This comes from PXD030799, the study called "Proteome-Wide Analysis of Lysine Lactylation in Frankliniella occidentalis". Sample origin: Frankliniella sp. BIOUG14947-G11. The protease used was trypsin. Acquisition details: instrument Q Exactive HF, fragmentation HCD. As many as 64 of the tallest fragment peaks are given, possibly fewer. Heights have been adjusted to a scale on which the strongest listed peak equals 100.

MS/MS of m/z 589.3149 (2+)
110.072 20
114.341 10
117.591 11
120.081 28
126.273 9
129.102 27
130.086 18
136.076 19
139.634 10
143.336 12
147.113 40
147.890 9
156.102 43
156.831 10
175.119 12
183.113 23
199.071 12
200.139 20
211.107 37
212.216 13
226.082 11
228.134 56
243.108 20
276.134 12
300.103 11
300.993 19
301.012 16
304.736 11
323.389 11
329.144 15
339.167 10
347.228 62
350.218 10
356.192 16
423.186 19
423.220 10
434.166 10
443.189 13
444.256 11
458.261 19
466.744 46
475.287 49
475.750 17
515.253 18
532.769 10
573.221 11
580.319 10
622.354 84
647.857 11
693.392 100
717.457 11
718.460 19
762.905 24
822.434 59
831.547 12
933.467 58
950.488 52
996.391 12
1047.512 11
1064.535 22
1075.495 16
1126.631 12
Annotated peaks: y1 147.113, y2 347.228, y3 475.287, y4 622.354, y5 693.392, y6 822.434, y7 950.488, y7 2+ 475.750, y8 1064.535, y8 2+ 532.769, b2 228.134, b3 356.192, y1-H2O 129.102, y1-NH3 130.086, y3-NH3 458.261, y7-NH3 933.467, y7-H2O 2+ 466.744, y8-NH3 1047.512, b2-NH3 211.107, b3-NH3 339.167, a2 200.139, int(NQ) 243.108, int(FQ) 276.134, int(QEA) 329.144, int(NQEA) 443.189, immonium F 120.081
Ranked matches:
1. LNQEAFQK(+72.02)K	very likely
Mods: lactylation on K8
Chemical formula: C52H84N14O17
Backbone bonds with an ion: 8 of 8
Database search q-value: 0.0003
Neutral mass: 1176.615 Da
Order taken from the database: none